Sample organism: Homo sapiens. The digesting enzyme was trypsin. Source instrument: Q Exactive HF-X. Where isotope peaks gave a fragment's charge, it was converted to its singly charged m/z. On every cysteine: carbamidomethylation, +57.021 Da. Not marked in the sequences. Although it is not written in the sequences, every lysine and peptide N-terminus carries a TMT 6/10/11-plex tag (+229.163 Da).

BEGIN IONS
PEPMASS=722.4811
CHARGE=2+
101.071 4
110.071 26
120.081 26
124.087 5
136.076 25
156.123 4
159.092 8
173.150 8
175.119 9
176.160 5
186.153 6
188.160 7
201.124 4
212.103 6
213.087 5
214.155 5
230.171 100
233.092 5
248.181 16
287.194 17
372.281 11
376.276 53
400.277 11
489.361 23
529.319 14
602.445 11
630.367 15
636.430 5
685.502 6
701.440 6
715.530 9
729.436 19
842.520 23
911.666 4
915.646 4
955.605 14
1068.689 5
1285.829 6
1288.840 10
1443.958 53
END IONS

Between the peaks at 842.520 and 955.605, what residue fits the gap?
Gap 113.085: leucine or isoleucine (L/I), residue mass 113.084.

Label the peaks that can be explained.
y1 = 376.276 | y2 = 489.361 | y3 = 602.445 | y4 = 715.530 | y6 = 915.646 | b1 = 287.194 | b2 = 400.277 | b3 = 529.319 | b4 = 630.367 | b5 = 729.436 | b6 = 842.520 | b7 = 955.605 | b8 = 1068.689 | a2 = 372.281 | a5 = 701.440 | prec = 1443.958 | whole tag = 230.171

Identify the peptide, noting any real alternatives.
GIETVLLIK 0.99

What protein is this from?
Structural maintenance of chromosomes protein 6 (SMC6, Q96SB8), residues 607 to 615.